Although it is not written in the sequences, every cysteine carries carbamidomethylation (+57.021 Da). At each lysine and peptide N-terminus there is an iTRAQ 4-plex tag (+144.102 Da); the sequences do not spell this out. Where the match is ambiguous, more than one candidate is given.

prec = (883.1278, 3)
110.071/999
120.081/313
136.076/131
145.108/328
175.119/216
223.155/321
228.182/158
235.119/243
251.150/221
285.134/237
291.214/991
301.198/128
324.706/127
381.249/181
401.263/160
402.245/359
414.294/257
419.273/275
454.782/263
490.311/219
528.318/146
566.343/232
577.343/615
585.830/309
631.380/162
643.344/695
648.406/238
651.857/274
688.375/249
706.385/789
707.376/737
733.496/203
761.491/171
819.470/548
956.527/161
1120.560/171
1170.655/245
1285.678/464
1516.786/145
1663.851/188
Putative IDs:
#1 IRPHIFFDDQMFHIESAQK [secure, 99%]
Mods: only the fixed ones
Chemical formula: C116[13C]6H183N31[15N]2O31S
Theoretical neutral mass: 2646.3620 Da
Backbone bonds with an ion: 15 of 18
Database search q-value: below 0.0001
Species: Mus musculus
Stretches of unproven order: I1-R2, P3-H4, M11-F12
Fragment ions: immonium H 110.071, immonium F 120.081, intact tag 145.108, int(HI-CO) 223.155, int(PH) 235.119, int(HI) 251.150, int(FH) 285.134, y1 291.214, b4^2 324.706, b5^2 381.249, y2-H2O 401.263, y2-NH3 402.245, b2 414.294, y2 419.273, b6^2 454.782, y3 490.311, b7^2 528.318, y4 577.343, b8^2 585.830, b4-NH3 631.380, b9^2 643.344, b4 648.406, y5-H2O 688.375, y5 706.385, b10^2 707.376, a5 733.496, b5 761.491, y6 819.470, y7 956.527, b8 1170.655, b9 1285.678

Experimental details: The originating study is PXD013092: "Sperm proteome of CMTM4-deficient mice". The sample was sourced from Mus musculus. Sample conditions: material: sperm; itraq mix: Cmtm4 knockout and wild type. Proteins were cut into peptides with trypsin. Measurements were performed with Q Exactive as the instrument.